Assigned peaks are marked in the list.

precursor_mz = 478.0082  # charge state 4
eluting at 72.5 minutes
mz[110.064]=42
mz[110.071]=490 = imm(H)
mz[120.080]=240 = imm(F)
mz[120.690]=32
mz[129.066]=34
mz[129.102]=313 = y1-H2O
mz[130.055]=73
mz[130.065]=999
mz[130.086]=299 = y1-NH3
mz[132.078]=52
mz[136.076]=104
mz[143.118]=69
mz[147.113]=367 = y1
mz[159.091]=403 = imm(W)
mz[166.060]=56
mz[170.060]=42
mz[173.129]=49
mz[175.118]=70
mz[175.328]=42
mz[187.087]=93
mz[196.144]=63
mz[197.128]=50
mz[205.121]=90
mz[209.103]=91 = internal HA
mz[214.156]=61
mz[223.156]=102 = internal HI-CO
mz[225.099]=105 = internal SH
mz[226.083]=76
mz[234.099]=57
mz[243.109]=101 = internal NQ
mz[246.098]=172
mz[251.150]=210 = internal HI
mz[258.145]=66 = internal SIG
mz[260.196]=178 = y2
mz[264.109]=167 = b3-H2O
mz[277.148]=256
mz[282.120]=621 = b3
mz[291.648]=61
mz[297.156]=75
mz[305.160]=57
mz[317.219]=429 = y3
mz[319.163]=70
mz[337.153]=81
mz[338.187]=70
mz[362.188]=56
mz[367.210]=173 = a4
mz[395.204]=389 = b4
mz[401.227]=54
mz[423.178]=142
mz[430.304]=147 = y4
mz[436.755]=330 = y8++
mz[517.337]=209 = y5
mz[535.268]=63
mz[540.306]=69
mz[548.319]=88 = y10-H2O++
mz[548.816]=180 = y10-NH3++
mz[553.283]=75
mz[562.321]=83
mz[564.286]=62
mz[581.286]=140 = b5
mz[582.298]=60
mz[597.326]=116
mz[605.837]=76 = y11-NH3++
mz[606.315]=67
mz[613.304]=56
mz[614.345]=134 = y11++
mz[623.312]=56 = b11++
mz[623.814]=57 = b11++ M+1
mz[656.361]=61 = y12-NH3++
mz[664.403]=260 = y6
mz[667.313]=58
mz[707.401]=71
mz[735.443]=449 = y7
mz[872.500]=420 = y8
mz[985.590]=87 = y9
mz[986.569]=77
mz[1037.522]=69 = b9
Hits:
1) GSHIWTNQIHAFSIGLK, almost certain
Calculated monoisotopic mass: 1908.0006 Da | Error: +1.6 ppm | Intensity explained: 65% | Bond coverage: 13 of 16 | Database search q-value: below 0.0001 | Species: Toxoplasma gondii | Measured neutral mass: 1908.004 Da | Order not shown by the fragments: G1-H3, N7-Q8

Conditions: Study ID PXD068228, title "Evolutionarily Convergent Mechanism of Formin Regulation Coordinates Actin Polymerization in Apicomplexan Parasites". Material from Toxoplasma gondii ME49 was analysed. The proteins were cleaved with trypsin. Source instrument: Orbitrap Eclipse.